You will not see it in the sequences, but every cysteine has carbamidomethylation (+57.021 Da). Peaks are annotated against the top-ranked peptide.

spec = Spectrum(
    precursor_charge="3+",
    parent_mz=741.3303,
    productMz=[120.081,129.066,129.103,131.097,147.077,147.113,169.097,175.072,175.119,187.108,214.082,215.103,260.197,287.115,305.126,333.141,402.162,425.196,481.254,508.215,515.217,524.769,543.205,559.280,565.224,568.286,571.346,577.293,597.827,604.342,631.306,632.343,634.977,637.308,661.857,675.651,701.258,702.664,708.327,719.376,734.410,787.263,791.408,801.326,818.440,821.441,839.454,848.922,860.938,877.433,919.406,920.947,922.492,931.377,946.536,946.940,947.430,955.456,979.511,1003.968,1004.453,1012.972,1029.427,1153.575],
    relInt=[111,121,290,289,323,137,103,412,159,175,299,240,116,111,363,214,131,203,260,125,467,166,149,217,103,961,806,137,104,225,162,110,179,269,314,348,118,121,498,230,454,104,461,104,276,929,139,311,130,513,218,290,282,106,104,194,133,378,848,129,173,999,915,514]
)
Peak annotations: {"120.081": "imm. F", "175.119": "y1", "187.108": "a2", "215.103": "b2", "543.205": "b6-H3PO4", "597.827": "y10++", "604.342": "y5", "661.857": "y12++", "719.376": "y6", "791.408": "y14++", "818.440": "y7", "848.922": "y15++", "877.433": "y16++", "920.947": "y17++", "946.536": "y8", "955.456": "y18-H3PO4++", "1004.453": "y18++", "1012.972": "y19-H3PO4++"}
Plausible peptides:
1. VDS[+79.9663]SGDVCGATFKVDAETKR, medium, 75%
2. VDSS[+79.9663]GDVCGATFKVDAETKR, very low, 25%
Observed mass: 2220.969 Da

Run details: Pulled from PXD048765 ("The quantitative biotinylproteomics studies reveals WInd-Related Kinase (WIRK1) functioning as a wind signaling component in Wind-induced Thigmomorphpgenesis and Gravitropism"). organism=Arabidopsis thaliana. The sample: material: aerial parts; treatment: wind 4 m/s for 5 min; genotype: MKK1-TurboID transgenic. Tandem mass spectra were obtained on Orbitrap Fusion Lumos.